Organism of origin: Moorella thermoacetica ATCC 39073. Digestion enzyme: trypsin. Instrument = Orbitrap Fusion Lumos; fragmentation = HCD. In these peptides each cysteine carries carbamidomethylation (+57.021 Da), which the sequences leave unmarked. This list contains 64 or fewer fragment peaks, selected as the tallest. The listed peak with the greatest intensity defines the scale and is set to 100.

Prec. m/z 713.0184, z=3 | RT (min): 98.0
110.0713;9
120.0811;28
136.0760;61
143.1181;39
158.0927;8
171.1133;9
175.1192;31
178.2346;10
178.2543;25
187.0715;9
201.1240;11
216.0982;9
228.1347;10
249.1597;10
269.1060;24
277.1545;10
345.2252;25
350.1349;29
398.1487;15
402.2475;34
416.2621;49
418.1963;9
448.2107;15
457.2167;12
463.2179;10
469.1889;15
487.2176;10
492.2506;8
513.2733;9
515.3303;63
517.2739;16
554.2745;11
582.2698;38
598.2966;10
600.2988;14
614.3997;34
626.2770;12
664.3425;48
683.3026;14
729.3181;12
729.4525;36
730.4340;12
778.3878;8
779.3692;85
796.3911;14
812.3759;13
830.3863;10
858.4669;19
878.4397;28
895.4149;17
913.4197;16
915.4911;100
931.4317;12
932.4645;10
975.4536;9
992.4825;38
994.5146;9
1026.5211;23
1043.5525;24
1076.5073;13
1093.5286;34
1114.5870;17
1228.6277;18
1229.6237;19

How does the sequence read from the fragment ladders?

Precursor (3+) at m/z 713.0184: neutral mass 2136.033 Da.

y fragments, read from the C-terminus, starting with one water and one proton (19.018):
y1 175.1192: +156.1014 = R
y3 402.2475: +227.1283 = a gap (could be A + R, or L/I + N, or Q + V, in either order)
y4 517.2739: +115.0264 = D
y5 664.3425: +147.0686 = F
y6 779.3692: +115.0267 = D
y7 878.4397: +99.0705 = V
y8 992.4825: +114.0428 = N
y9 1093.5286: +101.0461 = T
Delta mass, final y ion to intact peptide (MH+): 1043.51 = a gap, not read here

b series from the N-terminal end, starting value H+ (1.007):
b2 269.1060: +268.0987 = a gap (could be H + M, in either order)
b3 398.1487: +129.0427 = E
b4 469.1889: +71.0402 = A
b5 582.2698: +113.0809 = L/I
b7 830.3863: +248.1165 = a gap (could be F + T, in either order)
b8 931.4317: +101.0454 = T

b 931.4317 plus y 1093.5286 differs from the neutral mass plus two protons by 113.09 = L/I

What the steps support is [gap 268.0987]EAL[gap 248.1165]TLTNVDFD[gap 227.1283]R; they leave the rest open. L stands for leucine or isoleucine, which have the same mass.

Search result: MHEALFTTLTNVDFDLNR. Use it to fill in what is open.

268.0987 = MH (calculated 268.099)
248.1165 = FT (calculated 248.116)
227.1283 = LN (calculated 227.127)
Total: 2136.031 Da calculated, 2136.033 Da from the precursor.

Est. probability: 99%
Matched peaks:
110.0713 immonium H
120.0811 immonium F
158.0927 y1-NH3+
175.1192 y1+
216.0982 TN internal
228.1347 LN internal
269.1060 b2+
398.1487 b3+
402.2475 y3+
457.2167 b8-H2O++
469.1889 b4+
517.2739 y4+
554.2745 a5+
582.2698 b5+
664.3425 y5+
778.3878 y13++
779.3692 y6+
812.3759 b7-H2O+
830.3863 b7+
878.4397 y7+
913.4197 b8-H2O+
931.4317 b8+
975.4536 y8-NH3+
992.4825 y8+
1026.5211 b9-H2O+
1076.5073 y9-NH3+
1093.5286 y9+